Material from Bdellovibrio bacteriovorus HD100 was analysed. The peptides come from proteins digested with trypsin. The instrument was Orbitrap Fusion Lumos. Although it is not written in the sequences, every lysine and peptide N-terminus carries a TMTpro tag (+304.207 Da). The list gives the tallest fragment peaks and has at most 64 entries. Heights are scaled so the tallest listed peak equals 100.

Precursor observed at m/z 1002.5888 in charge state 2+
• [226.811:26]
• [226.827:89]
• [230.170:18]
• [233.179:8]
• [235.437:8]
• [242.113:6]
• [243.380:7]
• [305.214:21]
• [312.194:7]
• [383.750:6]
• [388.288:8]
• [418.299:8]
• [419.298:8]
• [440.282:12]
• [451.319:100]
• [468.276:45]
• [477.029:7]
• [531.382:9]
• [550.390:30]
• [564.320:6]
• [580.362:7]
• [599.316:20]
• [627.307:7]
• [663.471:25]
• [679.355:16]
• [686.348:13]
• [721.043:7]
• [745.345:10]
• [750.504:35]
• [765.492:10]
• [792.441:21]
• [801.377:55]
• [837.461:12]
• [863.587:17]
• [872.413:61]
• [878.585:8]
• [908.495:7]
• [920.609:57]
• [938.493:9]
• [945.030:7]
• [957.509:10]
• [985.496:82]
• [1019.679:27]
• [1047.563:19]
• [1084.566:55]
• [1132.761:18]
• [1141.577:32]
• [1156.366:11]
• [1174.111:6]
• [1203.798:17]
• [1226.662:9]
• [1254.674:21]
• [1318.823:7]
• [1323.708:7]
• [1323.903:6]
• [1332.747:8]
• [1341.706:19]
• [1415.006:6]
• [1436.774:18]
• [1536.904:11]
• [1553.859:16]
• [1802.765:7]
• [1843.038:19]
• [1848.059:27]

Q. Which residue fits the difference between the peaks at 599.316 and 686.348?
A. Here the gap is 87.032, a match for serine (S) with its residue mass of 87.032.

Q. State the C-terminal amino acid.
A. Lysine, K.

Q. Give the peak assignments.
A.
451.319  y1
550.390  y2
663.471  y3
750.504  y4
863.587  y5
920.609  y6
1019.679  y7
1132.761  y8
1203.798  y9
1318.823  y10
1536.904  y12
468.276  b1
599.316  b2
686.348  b3
801.377  b4
872.413  b5
985.496  b6
1084.566  b7
1141.577  b8
1254.674  b9
1341.706  b10
1553.859  b12
1436.774  b11-18
440.282  a1
957.509  a6
305.214  whole tag

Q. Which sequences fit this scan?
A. YMSDALVGLSLVK
Reliability: 99%
Other contenders: none in contention

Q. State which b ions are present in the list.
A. b1, b2, b3, b4, b5, b6, b7, b8, b9, b10 and b12.

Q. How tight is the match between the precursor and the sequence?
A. The error is +0.4 ppm, given a calculated m/z of 1002.5884.

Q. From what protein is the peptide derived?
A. Uncharacterized protein (Bd2356, Q6MKN2), residues 45 to 57.

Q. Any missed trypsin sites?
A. No, none.